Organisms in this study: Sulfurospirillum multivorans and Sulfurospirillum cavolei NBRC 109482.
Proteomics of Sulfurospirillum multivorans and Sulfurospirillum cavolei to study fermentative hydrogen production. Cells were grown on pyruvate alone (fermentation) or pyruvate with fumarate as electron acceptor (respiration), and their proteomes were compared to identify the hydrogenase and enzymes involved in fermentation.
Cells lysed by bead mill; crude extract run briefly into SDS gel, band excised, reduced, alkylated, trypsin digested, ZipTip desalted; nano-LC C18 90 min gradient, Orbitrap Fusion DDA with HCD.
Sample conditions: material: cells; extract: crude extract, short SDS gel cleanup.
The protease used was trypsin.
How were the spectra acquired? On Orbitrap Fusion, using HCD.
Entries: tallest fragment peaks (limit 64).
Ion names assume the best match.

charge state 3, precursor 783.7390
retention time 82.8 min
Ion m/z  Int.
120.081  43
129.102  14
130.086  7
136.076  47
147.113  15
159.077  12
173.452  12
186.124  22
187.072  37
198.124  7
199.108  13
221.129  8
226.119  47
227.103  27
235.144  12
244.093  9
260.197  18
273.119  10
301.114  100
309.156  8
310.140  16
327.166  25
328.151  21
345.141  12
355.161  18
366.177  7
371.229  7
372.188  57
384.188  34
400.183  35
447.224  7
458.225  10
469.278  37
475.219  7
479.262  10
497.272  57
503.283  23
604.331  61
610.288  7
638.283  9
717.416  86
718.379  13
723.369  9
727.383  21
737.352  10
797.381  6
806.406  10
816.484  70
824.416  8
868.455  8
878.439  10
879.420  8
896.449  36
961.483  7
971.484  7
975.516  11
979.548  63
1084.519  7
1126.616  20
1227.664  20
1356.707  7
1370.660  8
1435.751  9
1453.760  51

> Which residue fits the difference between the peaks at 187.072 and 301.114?
The separation is 114.042, consistent with asparagine (N) at residue mass 114.043.

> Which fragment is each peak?
120.08 imm F
129.10 y1-H2O
130.09 y1-NH3
136.08 imm Y
147.11 y1
159.08 a2
187.07 b2
198.12 internal PQ-CO
199.11 internal PE-CO
226.12 internal PQ
227.10 internal PE
244.09 internal EN
260.20 y2
273.12 a3
301.11 b3
309.16 internal PQT-H2O
310.14 internal PET-H2O
327.17 internal PQT
328.15 internal PET
345.14 internal TNE
371.23 y3-H2O
372.19 a4
384.19 internal PQTG
400.18 b4
458.23 internal LTNE
475.22 internal PETF
497.27 internal PQTGI
503.28 y4
604.33 y5
638.28 internal PETFY
717.42 y6
718.38 y12-H2O^2
727.38 y12^2
737.35 internal PETFYV
816.48 y7
868.46 a9
878.44 b9-H2O
879.42 b9-NH3
896.45 b9
975.52 y17^2
979.55 y8
1126.62 y9
1227.66 y10
1356.71 y11
1370.66 b13
1435.75 y12-H2O
1453.76 y12

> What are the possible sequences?
GENVPQTGIPETFYVLTNELK (confident, 99%)

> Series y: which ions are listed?
y1, y2, y4, y5, y6, y7, y8, y9, y10, y11, y12 and y17.

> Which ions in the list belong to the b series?
b2, b3, b4, b9 and b13.

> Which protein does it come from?
DNA-directed RNA polymerase subunit beta (rpoB, A0AA86AJL6, Sulfurospirillum multivorans), residues 1344 to 1364.